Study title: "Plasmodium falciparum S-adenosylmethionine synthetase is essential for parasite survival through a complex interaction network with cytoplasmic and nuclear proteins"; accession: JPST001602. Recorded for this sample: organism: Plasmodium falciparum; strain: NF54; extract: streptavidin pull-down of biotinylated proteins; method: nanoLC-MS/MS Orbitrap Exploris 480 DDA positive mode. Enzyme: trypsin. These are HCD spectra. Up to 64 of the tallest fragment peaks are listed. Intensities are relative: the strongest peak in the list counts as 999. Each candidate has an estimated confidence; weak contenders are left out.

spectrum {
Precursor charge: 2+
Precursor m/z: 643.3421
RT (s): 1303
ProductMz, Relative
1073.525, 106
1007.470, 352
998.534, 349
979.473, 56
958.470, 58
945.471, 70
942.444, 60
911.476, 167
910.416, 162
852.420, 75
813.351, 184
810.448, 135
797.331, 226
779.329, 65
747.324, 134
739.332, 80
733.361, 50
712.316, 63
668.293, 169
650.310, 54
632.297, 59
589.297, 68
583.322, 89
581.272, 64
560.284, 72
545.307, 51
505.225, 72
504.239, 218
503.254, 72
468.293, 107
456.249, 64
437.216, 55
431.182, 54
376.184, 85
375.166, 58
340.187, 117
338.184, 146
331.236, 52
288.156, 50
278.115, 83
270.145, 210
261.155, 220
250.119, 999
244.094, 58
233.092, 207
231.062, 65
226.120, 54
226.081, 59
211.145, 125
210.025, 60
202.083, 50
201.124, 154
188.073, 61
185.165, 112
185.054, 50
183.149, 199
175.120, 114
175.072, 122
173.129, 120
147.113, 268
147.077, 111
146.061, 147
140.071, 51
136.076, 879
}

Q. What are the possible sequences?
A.
  SSLSTNIDHAIK - very high, 99%

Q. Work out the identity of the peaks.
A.
y9	998.534
y1	147.113
b3-H2O	270.145
y7	810.448
b2	175.072
a2	147.077
y4	468.293
y5	583.322
y8 2+	456.249
y3	331.236
b3	288.156
Probably co-isolated: NYPLEYEDNK/2 at m/z 642.79, with y2 261.155, b2 278.115, b3 375.166, y3 376.184, y4 505.225, y5 668.293, y6 797.331, y7 910.416, y8 1007.470